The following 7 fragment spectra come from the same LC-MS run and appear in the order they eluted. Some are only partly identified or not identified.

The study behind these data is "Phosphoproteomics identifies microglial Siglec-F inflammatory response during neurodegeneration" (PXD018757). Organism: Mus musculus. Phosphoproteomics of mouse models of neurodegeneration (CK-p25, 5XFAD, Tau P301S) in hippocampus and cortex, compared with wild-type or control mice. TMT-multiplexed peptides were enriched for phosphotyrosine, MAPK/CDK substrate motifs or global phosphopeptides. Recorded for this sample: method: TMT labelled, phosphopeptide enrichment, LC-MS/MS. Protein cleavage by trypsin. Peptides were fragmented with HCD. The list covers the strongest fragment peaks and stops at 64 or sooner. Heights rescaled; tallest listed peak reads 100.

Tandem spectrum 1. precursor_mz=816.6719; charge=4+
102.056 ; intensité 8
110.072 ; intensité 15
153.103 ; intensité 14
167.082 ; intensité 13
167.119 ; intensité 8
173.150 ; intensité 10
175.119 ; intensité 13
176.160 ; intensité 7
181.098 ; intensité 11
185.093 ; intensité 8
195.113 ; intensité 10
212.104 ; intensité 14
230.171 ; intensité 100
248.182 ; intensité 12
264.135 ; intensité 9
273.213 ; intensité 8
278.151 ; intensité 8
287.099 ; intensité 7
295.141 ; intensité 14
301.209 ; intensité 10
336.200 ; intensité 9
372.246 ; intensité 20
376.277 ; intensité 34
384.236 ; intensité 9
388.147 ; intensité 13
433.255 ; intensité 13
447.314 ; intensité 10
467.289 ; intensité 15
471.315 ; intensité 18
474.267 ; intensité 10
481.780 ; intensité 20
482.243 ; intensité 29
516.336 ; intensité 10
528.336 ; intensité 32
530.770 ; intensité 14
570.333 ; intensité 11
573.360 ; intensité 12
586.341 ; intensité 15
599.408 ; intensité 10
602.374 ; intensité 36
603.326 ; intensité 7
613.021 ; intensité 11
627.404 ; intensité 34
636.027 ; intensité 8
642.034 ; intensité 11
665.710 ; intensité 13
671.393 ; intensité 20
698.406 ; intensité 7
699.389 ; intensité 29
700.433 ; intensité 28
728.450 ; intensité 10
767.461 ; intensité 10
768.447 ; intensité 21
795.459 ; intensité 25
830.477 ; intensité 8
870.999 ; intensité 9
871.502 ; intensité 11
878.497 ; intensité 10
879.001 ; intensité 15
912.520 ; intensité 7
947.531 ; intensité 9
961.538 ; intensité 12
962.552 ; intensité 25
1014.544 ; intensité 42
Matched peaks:
376.277  y(1)
602.374  y(3)
482.243  y(6)^2+
530.770  y(7)^2+
301.209  b(1)
372.246  b(2)
471.315  b(3)
528.336  b(4)
627.404  b(5)
728.450  b(6)
1014.544  b(9)
671.393  y(4)-H3PO4
336.200  y(4)-H3PO4^2+
768.447  y(5)-H3PO4
433.255  y(6)-H3PO4^2+
962.552  y(7)-H3PO4
481.780  y(7)-H3PO4^2+
830.477  y(11)-H3PO4^2+
879.001  y(12)-H3PO4^2+
767.461  b(7)-H2O
273.213  a(1)
599.408  a(5)
167.119  int PP-CO
195.113  int PP
212.104  int PN
287.099  int GND
388.147  int TGND
698.406  int PNK(+229.16)E
795.459  int PPNK(+229.16)E
102.056  imm(E)
230.171  tag ion
Assignment: (+229.16)-AAVGVTGNDITT(+79.97)PPNK(+229.16)EPPPS(+79.97)PEK(+229.16)
Conf.: highly likely, 85%
Other possibilities: (+229.16)-AAVGVTGNDIT(+79.97)TPPNK(+229.16)EPPPS(+79.97)PEK(+229.16) [less likely, 10%]

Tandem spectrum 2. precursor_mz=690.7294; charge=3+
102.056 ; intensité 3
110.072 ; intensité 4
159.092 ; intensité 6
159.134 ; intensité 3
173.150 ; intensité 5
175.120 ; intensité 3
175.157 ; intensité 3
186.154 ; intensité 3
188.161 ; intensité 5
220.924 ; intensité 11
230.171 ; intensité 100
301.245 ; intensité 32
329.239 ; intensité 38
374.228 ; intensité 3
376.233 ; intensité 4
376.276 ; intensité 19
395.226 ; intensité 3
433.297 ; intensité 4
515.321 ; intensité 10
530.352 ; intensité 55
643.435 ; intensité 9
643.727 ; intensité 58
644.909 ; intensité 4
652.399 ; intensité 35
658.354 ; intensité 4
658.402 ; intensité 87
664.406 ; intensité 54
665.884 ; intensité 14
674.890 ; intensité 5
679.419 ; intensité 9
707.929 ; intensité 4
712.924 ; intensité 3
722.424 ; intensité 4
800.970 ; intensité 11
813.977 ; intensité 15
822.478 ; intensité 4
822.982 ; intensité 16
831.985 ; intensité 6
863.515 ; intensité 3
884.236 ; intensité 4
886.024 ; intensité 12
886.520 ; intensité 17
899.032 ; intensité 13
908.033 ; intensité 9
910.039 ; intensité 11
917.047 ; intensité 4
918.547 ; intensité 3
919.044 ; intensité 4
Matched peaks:
376.276  y(1)
433.297  y(2)
530.352  y(3)
643.435  y(4)
329.239  b(1)
515.321  b(2)
822.478  y(11)-H3PO4^2+
301.245  a(1)
102.056  imm(E)
159.092  imm(W)
230.171  tag ion
Assignment: (+229.16)-VWTS(+79.97)ASK(+229.16)ELPGK(+229.16)
Conf.: about even, 45%
Other possibilities: (+229.16)-VWT(+79.97)SASK(+229.16)ELPGK(+229.16) [less likely, 35%]; (+229.16)-VWTSAS(+79.97)K(+229.16)ELPGK(+229.16) [less likely, 15%]

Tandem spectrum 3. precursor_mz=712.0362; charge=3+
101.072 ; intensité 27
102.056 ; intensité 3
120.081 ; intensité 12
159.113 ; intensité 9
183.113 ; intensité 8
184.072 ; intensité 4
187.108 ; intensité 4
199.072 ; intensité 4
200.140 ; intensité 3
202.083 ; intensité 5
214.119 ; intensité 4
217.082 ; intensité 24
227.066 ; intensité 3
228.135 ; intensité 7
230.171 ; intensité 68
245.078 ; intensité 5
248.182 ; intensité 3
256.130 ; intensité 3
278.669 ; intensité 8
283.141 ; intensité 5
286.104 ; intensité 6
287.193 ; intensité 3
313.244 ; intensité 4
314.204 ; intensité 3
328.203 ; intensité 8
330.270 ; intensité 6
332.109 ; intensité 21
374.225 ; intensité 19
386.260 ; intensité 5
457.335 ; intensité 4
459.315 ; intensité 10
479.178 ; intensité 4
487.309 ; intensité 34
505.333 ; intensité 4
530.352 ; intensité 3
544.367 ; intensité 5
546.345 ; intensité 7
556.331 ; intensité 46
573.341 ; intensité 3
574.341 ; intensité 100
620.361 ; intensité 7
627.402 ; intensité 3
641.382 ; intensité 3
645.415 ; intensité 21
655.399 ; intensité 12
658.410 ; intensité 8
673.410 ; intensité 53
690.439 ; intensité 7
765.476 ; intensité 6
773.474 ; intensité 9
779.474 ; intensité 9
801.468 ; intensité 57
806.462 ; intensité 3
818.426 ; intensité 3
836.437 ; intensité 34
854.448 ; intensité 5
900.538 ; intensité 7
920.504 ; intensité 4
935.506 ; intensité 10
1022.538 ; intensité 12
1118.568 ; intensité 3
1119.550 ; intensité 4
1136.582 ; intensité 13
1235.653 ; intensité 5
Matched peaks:
556.331  y(4)
278.669  y(4)^2+
655.399  y(5)
328.203  y(5)^2+
101.072  imm(Q)
102.056  imm(E)
Assignment: (+42.01)-NC(+57.02)DLEQQSIVHIVQRPR
Conf.: about even, 60%
Other possibilities: anything else [about even, 40%]

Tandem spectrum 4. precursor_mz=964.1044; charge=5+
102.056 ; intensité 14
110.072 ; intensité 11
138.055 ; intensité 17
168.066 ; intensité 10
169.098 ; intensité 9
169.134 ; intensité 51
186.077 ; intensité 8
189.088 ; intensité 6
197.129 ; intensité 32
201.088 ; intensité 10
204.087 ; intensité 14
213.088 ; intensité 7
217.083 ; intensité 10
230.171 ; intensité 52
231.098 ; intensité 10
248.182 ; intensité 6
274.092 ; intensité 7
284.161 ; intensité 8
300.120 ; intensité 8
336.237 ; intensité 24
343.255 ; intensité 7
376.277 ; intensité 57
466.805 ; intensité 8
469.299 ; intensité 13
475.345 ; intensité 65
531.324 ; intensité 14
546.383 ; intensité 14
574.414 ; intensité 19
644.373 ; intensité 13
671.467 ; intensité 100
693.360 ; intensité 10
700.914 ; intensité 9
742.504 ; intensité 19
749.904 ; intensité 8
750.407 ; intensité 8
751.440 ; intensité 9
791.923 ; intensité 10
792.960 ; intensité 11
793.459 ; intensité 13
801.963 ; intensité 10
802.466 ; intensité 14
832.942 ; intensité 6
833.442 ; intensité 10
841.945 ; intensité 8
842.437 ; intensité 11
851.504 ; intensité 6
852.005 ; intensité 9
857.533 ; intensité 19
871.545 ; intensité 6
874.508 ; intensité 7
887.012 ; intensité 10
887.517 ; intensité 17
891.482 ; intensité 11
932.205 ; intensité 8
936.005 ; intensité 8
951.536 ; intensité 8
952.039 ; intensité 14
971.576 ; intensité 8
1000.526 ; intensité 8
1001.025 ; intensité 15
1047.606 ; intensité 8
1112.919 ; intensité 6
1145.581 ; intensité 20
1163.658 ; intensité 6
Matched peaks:
376.277  y(1)
475.345  y(2)
574.414  y(3)
671.467  y(4)
336.237  y(4)^2+
742.504  y(5)
871.545  y(6)
644.373  y(10)^2+
343.255  b(1)
693.360  b(7)^2+
749.904  b(8)^2+
936.005  b(12)^2+
1000.526  b(13)^2+
466.805  b(4)-H3PO4^2+
531.324  b(5)-H3PO4^2+
700.914  b(8)-H3PO4^2+
751.440  b(9)-H3PO4^2+
801.963  b(10)-H3PO4^2+
841.945  b(10)-H2O^2+
842.437  b(10)-NH3^2+
851.504  b(11)-H3PO4^2+
891.482  b(11)-H2O^2+
887.012  b(12)-H3PO4^2+
951.536  b(13)-H3PO4^2+
169.098  int AP
169.134  int PV-CO
189.088  int ES-CO
197.129  int PV
201.088  int AE
213.088  int ET-H2O
217.083  int ES
231.098  int ET
284.161  int PVS
102.056  imm(E)
230.171  tag ion
750.407  b(8)^2+ iso1
802.466  b(10)-H3PO4^2+ iso1
852.005  b(11)-H3PO4^2+ iso1
887.517  b(12)-H3PO4^2+ iso1
952.039  b(13)-H3PO4^2+ iso1
1001.025  b(13)^2+ iso1
Assignment: (+229.16)-LYK(+229.16)S(+79.97)EPELTTVAEVDESNGEEK(+229.16)SEPVSETEAPVVK(+229.16)
Conf.: almost certain, 99%
Other possibilities: -

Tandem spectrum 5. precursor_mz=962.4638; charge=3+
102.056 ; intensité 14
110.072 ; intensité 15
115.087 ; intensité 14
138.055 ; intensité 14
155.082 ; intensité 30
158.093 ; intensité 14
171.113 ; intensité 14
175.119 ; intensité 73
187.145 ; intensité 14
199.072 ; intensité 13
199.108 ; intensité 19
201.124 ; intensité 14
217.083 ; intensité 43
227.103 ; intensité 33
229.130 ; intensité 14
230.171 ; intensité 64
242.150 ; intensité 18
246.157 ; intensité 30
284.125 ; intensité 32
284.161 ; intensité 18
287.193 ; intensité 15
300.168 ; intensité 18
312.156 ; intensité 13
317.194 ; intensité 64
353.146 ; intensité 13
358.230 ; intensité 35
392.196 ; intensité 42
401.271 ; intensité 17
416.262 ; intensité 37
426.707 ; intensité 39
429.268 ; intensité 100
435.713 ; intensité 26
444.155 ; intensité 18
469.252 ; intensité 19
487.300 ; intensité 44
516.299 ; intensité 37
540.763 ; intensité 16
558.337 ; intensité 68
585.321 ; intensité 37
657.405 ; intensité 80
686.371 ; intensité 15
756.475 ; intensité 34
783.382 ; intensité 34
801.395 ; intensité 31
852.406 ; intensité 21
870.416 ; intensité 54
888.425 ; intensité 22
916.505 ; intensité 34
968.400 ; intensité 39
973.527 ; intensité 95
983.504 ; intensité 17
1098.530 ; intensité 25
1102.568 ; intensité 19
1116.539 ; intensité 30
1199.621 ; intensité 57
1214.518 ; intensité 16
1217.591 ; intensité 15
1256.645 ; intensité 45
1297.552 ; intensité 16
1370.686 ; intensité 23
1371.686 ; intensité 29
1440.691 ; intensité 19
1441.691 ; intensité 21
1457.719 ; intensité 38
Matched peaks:
175.119  y(1)
246.157  y(2)
317.194  y(3)
416.262  y(4)
487.300  y(5)
558.337  y(6)
657.405  y(7)
756.475  y(8)
916.505  y(9)
973.527  y(10)
1102.568  y(11)
1199.621  y(12)
1256.645  y(13)
1370.686  y(14)
1457.719  y(15)
287.193  b(1)
358.230  b(2)
429.268  b(3)
516.299  b(4)
1214.518  b(10)
158.093  y(1)-NH3
229.130  y(2)-NH3
300.168  y(3)-NH3
1440.691  y(15)-NH3
585.321  b(5)-H3PO4
686.371  b(6)-H3PO4
801.395  b(7)-H3PO4
888.425  b(8)-H3PO4
968.400  b(8)-H2O
1116.539  b(10)-H3PO4
1217.591  b(11)-H3PO4
1297.552  b(11)-H2O
401.271  a(3)
155.082  int GP
171.113  int VA
199.072  int TD-H2O
199.108  int PE-CO
201.124  int SL
217.083  int TD
227.103  int PE
242.150  int VAA
284.125  int GPE
444.155  int PEGC(+57.02)
102.056  imm(E)
230.171  tag ion
1371.686  y(14) iso1
1441.691  y(15)-NH3 iso1
Assignment: (+229.16)-GAASS(+79.97)TDSLDTLSNGPEGC(+57.02)VVAAVAAR
Conf.: more likely than not, 65%
Other possibilities: (+229.16)-GAASST(+79.97)DSLDTLSNGPEGC(+57.02)VVAAVAAR [less likely, 30%]

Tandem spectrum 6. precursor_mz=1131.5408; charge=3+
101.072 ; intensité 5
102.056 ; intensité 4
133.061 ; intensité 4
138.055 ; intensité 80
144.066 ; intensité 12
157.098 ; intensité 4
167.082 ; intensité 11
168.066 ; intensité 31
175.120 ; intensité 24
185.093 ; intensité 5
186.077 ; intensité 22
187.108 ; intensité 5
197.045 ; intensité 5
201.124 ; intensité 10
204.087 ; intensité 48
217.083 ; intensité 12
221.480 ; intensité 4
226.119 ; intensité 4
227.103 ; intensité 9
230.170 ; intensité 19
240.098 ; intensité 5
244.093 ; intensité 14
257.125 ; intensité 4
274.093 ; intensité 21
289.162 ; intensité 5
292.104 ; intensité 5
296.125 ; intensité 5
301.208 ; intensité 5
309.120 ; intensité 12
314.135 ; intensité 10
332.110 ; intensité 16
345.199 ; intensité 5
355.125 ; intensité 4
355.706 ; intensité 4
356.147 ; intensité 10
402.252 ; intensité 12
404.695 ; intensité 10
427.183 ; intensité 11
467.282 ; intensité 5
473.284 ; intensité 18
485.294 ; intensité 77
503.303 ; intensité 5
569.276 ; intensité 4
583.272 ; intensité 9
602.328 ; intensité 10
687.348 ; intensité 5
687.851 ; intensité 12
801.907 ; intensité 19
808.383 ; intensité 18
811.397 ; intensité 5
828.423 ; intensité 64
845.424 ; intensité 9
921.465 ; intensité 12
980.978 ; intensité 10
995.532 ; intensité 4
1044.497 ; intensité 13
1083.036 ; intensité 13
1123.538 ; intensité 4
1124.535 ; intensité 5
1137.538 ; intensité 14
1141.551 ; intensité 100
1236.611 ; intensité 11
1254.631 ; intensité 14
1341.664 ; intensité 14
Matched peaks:
175.120  y(1)
289.162  y(2)
473.284  y(4)
602.328  y(5)
828.423  y(7)
1044.497  y(9)
1141.551  y(10)
1254.631  y(11)
1341.664  y(12)
301.208  b(1)
402.252  b(2)
583.272  b(3)
808.383  b(5)
921.465  b(6)
1137.538  b(8)
1236.611  b(9)
811.397  y(7)-NH3
1123.538  y(10)-H2O
485.294  b(3)-H3PO4
157.098  int PS-CO
167.082  int PS-H2O
185.093  int PS
187.108  int VS
201.124  int SL
217.083  int TD
226.119  int PQ
227.103  int EP
244.093  int DQ
257.125  int QQ
296.125  int PSE-H2O
314.135  int PSE
332.110  int SED
356.147  int EPE
427.183  int PEEA
101.072  imm(Q)
102.056  imm(E)
230.170  tag ion
1124.535  y(10)-H2O iso1
Assignment: (+229.16)-ATT(+79.97)PQLTDVSEDLDQQSLPSEPEEALNR
Conf.: more likely than not, 75%
Other possibilities: (+229.16)-AT(+79.97)TPQLTDVSEDLDQQSLPSEPEEALNR [less likely, 25%]

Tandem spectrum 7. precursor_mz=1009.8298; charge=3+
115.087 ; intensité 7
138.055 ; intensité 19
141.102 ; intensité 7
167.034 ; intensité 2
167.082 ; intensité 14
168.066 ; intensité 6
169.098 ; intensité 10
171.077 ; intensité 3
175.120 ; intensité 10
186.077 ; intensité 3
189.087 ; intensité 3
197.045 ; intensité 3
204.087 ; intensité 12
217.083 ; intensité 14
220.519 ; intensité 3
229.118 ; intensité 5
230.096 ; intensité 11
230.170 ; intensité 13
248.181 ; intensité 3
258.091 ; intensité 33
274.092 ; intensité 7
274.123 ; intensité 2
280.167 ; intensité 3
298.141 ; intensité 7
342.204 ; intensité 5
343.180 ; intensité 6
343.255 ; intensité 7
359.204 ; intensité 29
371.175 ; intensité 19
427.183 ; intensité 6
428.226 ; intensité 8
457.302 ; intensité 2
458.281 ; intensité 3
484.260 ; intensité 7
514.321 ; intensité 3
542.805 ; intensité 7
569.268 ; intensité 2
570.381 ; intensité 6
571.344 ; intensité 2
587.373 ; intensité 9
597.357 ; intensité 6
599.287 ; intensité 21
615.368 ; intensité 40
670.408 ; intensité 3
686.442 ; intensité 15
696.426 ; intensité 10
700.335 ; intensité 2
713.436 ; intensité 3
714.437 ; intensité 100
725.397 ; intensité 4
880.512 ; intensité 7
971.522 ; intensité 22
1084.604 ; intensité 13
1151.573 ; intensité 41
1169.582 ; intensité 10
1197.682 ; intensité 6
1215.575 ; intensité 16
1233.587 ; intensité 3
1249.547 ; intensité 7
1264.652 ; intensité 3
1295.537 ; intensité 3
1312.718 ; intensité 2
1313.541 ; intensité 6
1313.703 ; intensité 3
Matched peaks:
175.120  y(1)
359.204  y(3)
1313.541  y(11)
343.255  b(1)
457.302  b(2)
514.321  b(3)
615.368  b(4)
714.437  b(5)
971.522  b(7)
1084.604  b(8)
1197.682  b(9)
1312.718  b(10)
428.226  y(4)-H3PO4
1215.575  y(11)-H3PO4
1249.547  y(11)-CH4SO
1295.537  y(11)-H2O
597.357  b(4)-H2O
696.426  b(5)-H2O
587.373  a(4)
686.442  a(5)
141.102  int PA-CO
169.098  int PA
171.077  int TS-H2O
189.087  int TS
217.083  int DT
229.118  int LD
230.096  int PC(+57.02)-CO
258.091  int PC(+57.02)
274.123  int C(+57.02)L
298.141  int PAE
342.204  int LLD
371.175  int PC(+57.02)L
427.183  int PAEE
484.260  int PC(+57.02)LL
599.287  int PC(+57.02)LLD
700.335  int PC(+57.02)LLDT
230.170  tag ion
Assignment: (+229.16)-LNGTVPC(+57.02)LLDTSTIPAEELTM(+15.99)S(+79.97)PSR
Conf.: almost certain, 98%
Other possibilities: -